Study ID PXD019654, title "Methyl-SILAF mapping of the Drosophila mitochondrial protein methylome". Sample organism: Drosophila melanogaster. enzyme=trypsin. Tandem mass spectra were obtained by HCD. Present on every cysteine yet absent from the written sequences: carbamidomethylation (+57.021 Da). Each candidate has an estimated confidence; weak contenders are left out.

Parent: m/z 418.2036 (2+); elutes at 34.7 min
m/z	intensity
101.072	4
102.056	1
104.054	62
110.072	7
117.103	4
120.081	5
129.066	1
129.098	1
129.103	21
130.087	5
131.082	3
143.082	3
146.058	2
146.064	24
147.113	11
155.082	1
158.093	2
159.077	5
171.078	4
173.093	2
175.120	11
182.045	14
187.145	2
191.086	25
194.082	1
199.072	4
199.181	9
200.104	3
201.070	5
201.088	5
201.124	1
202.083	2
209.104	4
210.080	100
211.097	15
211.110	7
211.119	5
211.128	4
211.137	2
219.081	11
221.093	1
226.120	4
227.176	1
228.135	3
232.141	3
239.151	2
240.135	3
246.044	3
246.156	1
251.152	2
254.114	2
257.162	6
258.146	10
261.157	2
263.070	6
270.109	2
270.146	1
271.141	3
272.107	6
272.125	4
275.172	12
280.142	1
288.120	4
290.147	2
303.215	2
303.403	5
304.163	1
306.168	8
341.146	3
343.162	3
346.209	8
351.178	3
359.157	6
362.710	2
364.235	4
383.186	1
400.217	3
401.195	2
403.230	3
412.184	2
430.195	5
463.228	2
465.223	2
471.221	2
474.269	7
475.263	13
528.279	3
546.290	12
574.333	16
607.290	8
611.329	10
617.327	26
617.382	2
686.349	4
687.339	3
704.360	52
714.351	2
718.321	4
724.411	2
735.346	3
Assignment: MSAEAAQK, 99%
PTMs: none
Formula: C33H58N10O13S
Source protein: Acetyl-CoA acetyltransferase 1, isoform A (Acat1, Q9W3N9)
Species: Drosophila melanogaster
Specificity: one end was not made by the enzyme
Assigned peaks: imm. M (104.05); y7 (704.36); y6 (617.33); a2 (191.09); y1-H2O (129.10); y2 (275.17); y5 (546.29); b2 (219.08); y1 (147.11); y2-NH3 (258.15); y3 (346.21); y2-H2O (257.16); internal-SAEA (359.16); b3-H2O (272.11); y1-NH3 (130.09); b2-H2O (201.07); internal-AEA (272.13); y7-H2O (686.35); imm. Q (101.07); internal-SAE (288.12); y4-NH3 (400.22); internal-AEAA (343.16); internal-AAQ (271.14); y7-NH3 (687.34); y5-H2O (528.28); internal-AEA-H2O (254.11); internal-SAE-H2O (270.11); imm. E (102.06)